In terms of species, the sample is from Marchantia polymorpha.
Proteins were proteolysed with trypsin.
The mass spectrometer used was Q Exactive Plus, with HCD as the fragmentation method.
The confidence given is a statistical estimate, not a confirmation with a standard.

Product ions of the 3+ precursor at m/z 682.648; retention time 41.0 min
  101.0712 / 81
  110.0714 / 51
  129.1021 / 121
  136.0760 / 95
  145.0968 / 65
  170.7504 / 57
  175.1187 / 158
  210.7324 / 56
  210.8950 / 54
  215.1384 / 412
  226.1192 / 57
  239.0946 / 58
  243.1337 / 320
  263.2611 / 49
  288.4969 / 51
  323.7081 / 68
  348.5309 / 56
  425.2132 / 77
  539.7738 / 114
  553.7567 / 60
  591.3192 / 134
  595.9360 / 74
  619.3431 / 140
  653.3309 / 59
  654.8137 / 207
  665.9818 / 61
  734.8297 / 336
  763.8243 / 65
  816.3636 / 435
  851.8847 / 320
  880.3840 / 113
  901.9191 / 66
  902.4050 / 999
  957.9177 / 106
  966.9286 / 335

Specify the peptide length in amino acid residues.
Number of residues: 17.

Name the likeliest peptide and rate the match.
IETAYC[Carbamidomethyl]TETRPYNQGSR 0.99

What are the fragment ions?
101.0712	imm(Q)
136.0760	imm(Y)
175.1187	y1
215.1384	a2
243.1337	b2
539.7738	y9(2+)
654.8137	y11(2+)
734.8297	y12(2+)
816.3636	y13(2+)
851.8847	y14(2+)
902.4050	y15(2+)
957.9177	y16-H2O(2+)
966.9286	y16(2+)

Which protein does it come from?
Methylthioribose-1-phosphate isomerase (AXG93_1913s1270, A0A176WKY4), residues 199 to 215 (shared; other genes: 1).

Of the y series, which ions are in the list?
y1, y9, y11, y12, y13, y14, y15 and y16.

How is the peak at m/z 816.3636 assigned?
m/z 816.3636 is y13(2+): the last 13 residues (YCTETRPYNQGSR), charge 2+.